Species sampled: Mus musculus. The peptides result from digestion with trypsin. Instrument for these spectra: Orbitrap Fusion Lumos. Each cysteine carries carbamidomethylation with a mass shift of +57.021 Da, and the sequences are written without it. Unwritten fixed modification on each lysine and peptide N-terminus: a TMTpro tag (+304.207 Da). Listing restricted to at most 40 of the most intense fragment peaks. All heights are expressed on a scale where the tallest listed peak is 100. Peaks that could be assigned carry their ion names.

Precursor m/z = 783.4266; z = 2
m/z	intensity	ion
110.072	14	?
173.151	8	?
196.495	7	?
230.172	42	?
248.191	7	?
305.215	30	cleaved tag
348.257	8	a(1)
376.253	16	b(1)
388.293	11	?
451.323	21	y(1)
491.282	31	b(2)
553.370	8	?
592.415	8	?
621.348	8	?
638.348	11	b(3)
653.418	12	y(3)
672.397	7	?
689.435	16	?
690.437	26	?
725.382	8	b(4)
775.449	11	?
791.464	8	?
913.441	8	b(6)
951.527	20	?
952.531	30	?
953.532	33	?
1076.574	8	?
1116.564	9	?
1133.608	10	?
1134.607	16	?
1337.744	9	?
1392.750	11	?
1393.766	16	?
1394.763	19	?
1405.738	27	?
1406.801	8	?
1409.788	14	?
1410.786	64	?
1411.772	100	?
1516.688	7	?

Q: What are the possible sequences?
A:
#1 ADFSGMTTK 90%

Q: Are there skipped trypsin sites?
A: Zero.